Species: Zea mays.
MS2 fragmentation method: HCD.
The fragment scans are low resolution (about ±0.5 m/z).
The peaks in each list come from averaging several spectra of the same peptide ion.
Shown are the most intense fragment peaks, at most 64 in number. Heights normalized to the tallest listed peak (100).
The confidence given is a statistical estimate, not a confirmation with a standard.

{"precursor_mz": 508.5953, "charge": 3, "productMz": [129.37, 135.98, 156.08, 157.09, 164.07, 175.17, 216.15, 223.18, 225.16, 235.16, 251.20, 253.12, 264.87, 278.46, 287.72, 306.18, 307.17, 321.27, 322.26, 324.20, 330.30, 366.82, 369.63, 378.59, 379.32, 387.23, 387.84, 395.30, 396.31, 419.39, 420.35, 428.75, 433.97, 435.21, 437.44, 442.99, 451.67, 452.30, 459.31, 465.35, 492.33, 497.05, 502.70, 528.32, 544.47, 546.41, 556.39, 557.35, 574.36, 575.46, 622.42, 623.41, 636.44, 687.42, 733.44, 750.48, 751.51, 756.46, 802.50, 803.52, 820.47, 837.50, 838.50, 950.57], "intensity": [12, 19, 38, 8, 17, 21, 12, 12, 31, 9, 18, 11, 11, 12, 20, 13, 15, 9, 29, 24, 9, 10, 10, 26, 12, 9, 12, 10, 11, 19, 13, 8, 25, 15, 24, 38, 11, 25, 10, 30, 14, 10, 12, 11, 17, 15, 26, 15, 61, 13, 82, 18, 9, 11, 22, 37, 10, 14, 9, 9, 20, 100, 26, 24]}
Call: N[Deamidated]HAIHISQLGGGYR
Certainty: 0.99
Chemical formula: C66H102N22O20 | Calculated mass: 1522.7641 Da | Share of listed intensity explained: 60% | Cleavages seen: 10 of 13 | Order taken from the database: N1-H2, L9-G10, G12-Y13
Annotated peaks:
837.50 y8
622.42 y6
574.36 b5
442.99 b8-H2O²⁺
750.48 y7
225.16 a2
556.39 b11-H2O²⁺ or b5-H2O
838.50 y8 13C
452.30 y4
950.57 y9
324.20 b3
733.44 y7-NH3
175.17 y1
287.72 b5²⁺
419.39 y8²⁺
623.41 y6 13C
544.47 y10²⁺
307.17 b3-NH3
492.33 y5-NH3
756.46 b7-H2O
306.18 b3-H2O
575.46 b5 13C
387.84 b7²⁺
502.70 parent-H2O³⁺
687.42 b6
253.12 b2
751.51 y7 13C
395.30 y3
636.44 y12²⁺
321.27 y2-NH3
235.16 b2-H2O